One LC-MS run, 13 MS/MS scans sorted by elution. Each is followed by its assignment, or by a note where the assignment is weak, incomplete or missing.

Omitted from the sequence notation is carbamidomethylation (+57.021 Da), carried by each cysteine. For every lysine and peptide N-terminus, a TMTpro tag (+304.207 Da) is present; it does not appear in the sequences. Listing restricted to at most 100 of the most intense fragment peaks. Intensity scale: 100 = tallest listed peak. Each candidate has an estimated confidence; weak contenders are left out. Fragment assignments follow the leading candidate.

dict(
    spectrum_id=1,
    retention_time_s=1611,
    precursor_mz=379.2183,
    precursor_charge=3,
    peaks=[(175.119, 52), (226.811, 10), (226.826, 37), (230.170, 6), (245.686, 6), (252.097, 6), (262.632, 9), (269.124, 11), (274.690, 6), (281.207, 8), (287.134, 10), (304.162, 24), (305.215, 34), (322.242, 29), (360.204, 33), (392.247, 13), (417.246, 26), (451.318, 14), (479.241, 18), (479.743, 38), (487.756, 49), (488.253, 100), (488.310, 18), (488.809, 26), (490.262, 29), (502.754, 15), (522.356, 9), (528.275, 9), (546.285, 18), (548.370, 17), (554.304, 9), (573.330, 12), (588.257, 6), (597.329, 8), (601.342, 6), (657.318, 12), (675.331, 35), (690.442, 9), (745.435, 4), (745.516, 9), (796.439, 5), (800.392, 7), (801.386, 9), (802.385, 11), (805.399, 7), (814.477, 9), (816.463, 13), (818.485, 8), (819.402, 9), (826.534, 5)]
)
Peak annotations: -
Rank 1: unknown

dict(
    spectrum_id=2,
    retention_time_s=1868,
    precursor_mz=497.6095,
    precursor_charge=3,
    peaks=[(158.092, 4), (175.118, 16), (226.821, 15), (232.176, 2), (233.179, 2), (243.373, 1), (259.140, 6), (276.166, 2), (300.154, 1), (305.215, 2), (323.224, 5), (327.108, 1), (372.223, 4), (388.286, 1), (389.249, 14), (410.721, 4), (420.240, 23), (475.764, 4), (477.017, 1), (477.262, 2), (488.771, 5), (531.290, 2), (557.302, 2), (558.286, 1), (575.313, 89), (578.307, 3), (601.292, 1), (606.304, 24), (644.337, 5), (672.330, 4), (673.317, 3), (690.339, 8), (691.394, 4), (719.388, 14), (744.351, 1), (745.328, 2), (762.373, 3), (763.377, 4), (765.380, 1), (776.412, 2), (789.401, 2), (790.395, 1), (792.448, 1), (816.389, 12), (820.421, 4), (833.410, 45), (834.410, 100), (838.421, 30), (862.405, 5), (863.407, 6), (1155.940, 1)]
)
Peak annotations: -
Rank 1: unassigned

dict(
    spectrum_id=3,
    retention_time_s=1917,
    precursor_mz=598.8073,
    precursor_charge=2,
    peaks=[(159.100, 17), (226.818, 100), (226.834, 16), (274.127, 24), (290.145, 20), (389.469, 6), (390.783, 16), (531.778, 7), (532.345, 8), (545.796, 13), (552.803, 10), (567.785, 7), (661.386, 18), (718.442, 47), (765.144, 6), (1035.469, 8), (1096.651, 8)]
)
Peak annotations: -
Rank 1: unknown

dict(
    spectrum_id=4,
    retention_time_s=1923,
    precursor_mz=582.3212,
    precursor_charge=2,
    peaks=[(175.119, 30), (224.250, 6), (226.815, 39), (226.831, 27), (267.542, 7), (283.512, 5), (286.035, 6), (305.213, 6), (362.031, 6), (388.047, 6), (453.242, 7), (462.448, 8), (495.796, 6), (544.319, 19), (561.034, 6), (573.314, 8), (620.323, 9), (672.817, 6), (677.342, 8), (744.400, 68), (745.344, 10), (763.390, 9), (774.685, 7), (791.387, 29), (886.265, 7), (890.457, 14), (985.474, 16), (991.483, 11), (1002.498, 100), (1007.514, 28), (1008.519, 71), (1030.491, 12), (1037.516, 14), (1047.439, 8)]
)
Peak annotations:
175.119  y1
544.319  y5
744.400  y7
620.323  b3
677.342  b4
791.387  b5
890.457  b6
763.390  a5
573.314  precursor-H2O++
305.213  tag ion
Rank 1: DAEGNVVR (prob. 90%)
Formula: C42[13C]7H83N13[15N]2O17
Calculated mass: 1162.6267 Da
Error: +1.0 ppm
Bond coverage: 6 of 7
Protein match: Basal-body rod modification protein FlgD (flgD, Q6MHY7)

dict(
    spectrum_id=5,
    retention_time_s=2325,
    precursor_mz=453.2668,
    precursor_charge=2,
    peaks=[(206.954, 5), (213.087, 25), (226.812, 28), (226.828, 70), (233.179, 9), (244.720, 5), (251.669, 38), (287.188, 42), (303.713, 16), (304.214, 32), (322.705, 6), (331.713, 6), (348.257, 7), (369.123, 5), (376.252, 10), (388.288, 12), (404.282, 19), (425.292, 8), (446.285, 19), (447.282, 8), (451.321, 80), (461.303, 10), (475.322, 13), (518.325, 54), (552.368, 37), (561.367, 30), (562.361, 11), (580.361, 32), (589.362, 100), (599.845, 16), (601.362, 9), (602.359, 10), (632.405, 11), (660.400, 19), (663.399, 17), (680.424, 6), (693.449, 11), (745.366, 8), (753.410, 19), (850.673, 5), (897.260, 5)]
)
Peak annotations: -
Rank 1: unknown

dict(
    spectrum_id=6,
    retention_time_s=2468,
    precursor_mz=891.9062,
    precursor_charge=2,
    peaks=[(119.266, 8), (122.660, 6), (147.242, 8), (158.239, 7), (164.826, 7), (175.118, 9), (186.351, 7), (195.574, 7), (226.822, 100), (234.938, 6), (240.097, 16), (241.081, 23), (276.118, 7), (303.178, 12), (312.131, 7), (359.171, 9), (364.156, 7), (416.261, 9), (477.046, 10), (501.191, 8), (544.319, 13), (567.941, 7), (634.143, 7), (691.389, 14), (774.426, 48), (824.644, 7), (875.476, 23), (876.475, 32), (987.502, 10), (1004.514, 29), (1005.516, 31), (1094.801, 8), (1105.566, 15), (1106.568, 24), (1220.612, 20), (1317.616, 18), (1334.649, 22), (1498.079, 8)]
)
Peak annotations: -
Rank 1: unidentified

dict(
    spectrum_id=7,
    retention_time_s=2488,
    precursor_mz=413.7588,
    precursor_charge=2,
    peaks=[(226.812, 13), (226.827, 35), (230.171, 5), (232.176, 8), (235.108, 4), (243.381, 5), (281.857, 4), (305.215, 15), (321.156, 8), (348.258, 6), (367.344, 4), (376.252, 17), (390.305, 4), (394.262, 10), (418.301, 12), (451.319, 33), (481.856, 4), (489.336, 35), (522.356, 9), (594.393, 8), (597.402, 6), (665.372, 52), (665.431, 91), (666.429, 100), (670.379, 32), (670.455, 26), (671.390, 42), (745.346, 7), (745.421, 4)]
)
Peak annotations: -
Rank 1: unassigned

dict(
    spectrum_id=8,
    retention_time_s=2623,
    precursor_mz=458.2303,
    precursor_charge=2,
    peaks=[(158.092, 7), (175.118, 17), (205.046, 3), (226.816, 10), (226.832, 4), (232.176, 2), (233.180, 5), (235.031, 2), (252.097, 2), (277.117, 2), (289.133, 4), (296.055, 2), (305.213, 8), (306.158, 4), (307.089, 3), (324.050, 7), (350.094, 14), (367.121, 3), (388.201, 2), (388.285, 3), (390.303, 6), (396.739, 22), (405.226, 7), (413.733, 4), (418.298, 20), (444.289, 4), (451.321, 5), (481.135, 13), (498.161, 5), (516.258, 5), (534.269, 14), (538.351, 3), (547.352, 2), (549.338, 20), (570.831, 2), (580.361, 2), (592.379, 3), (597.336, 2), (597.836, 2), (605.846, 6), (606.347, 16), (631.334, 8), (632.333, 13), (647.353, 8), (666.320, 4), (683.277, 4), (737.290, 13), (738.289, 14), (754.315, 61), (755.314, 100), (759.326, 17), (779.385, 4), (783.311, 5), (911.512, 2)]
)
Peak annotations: -
Rank 1: unidentified

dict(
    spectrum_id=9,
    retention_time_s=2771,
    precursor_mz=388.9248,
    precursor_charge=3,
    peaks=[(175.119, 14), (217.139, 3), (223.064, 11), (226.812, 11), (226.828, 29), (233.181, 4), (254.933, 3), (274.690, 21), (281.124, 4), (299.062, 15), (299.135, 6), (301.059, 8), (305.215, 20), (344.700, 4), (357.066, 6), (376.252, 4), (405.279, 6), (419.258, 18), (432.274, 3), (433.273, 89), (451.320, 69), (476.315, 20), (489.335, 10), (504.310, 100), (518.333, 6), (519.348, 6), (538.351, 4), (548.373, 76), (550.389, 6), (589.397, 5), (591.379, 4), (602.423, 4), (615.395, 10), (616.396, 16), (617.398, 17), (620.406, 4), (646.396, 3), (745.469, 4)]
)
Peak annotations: -
Rank 1: unknown

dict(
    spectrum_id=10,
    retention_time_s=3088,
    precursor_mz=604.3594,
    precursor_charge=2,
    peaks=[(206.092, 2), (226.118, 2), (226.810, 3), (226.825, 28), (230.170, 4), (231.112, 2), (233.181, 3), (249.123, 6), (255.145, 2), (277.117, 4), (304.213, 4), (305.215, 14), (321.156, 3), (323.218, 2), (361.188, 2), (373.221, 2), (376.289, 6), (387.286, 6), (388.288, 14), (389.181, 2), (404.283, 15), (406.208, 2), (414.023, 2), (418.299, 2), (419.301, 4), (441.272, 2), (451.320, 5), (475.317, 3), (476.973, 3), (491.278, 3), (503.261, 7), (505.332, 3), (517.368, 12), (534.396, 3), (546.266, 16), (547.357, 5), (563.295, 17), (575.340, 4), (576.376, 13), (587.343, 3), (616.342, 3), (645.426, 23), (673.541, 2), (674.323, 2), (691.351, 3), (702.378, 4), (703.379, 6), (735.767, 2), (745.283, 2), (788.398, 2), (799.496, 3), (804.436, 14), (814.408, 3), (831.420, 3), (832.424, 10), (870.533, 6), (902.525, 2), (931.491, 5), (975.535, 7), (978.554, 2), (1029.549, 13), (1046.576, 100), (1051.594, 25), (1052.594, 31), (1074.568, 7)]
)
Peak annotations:
563.295  y5
691.351  y6
804.436  y7
404.283  b1
517.368  b2
645.426  b3
799.496  b5
870.533  b6
321.156  y2-NH3
546.266  y5-NH3
674.323  y6-NH3
376.289  a1
226.118  int. PGA
389.181  int. PGAY
305.215  tag ion
Rank 1: VLQPGAYR (prob. 80%) / anything else (prob. 20%)

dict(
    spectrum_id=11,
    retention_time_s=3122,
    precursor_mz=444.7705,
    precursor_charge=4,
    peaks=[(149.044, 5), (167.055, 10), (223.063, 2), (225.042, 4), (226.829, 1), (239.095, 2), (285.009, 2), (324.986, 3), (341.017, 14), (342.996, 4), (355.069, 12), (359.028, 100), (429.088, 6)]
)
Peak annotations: -
Rank 1: DLGHTDILKR (prob. 60%) / anything else (prob. 40%)

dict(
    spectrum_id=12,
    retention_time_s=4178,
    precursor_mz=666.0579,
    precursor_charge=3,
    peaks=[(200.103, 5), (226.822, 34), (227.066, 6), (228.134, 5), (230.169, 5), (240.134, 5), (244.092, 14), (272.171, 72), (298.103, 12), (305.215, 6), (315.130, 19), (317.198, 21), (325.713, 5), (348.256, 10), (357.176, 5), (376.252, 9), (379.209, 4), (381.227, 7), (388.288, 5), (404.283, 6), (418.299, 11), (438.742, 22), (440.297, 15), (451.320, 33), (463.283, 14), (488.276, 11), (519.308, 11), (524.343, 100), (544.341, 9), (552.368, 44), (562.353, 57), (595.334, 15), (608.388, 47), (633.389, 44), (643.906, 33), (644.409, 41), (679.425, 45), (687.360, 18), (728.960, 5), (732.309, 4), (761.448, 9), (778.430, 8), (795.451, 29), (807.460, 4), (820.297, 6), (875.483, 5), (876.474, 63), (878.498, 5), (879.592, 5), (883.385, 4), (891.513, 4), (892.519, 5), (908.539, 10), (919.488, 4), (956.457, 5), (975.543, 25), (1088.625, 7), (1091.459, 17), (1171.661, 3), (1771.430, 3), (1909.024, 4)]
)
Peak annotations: -
Rank 1: unassigned

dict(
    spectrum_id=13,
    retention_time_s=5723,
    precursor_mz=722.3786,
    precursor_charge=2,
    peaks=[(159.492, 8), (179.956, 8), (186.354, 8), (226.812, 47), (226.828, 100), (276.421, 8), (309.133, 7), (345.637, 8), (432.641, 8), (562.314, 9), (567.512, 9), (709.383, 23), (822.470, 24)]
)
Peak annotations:
562.314  b3
709.383  b4
822.470  b5
Rank 1: GAEFILFDMP (prob. 75%) / anything else (prob. 25%)

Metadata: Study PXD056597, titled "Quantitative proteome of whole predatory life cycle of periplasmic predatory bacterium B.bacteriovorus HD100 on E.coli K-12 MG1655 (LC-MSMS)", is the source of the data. This one is from Bdellovibrio bacteriovorus HD100. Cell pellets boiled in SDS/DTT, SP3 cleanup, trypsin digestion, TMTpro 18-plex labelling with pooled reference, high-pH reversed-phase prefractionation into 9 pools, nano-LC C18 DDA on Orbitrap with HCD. Sample conditions: strain: HD100 and K-12 MG1655; material: cell pellet; genotype: wild type; medium: Ca/HEPES buffer. The peptides come from proteins digested with trypsin. MS/MS acquired on Orbitrap Fusion Lumos.